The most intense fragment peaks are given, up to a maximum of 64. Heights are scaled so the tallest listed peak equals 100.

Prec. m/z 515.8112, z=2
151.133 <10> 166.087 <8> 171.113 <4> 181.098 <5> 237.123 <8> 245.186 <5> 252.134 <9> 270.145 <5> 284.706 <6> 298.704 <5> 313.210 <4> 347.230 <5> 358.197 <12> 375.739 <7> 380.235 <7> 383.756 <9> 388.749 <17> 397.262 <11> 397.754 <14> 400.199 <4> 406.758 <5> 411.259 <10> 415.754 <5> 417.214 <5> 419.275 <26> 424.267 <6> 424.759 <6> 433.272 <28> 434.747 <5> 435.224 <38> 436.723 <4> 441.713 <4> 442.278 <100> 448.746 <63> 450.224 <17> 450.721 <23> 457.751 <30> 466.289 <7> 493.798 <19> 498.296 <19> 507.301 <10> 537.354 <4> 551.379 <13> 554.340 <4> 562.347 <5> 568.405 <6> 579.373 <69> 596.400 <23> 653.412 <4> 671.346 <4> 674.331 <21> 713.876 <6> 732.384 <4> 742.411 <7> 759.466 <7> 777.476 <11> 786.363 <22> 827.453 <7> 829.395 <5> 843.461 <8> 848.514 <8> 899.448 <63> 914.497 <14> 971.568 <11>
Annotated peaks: y1 = 166.087 | y2 = 237.123 | internal PTA-H2O = 252.134 | internal PTA = 270.145 | b5++ = 298.704 | b2 = 313.210 | b6++ = 347.230 | b7-H2O++ = 388.749 | b7++ = 397.754 | y4-H2O = 417.214 | b8-H2O++ = 424.267 | b8-NH3++ = 424.759 | b8++ = 433.272 | y4 = 435.224 | b4-NH3 = 466.289 | parent-NH3++ = 507.301 | a5 = 568.405 | b5-NH3 = 579.373 | b5 = 596.400 | b7-NH3 = 777.476 | b8-NH3 = 848.514
Proposed sequence: RRGIIPTAF
Confidence: 0.99
PTMs: none | Elemental formula: C47H79N15O11 | Mass error: -0.5 ppm | Explained intensity: 32% | Bond coverage: 5 of 8 | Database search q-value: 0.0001 | From protein: Ral GTPase-activating protein subunit alpha-2 (RALGAPA2, Q2PPJ7) | Protein's organism: Homo sapiens | Observed mass: 1029.608 Da | Order taken from the database: G3-I5

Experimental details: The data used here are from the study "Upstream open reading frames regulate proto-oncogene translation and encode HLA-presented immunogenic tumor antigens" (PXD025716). organism=Homo sapiens. Recorded for this sample: material: CD34-enriched hematopoietic progenitor cells from mobilized blood; clinical group: benign (no hematological malignancy); extract: HLA class I peptides (W6/32 immunoaffinity); method: nano-LC-MS/MS, Orbitrap Fusion Lumos, CID, positive. The peptides were measured without protease digestion. For these spectra the fragmentation method was CID.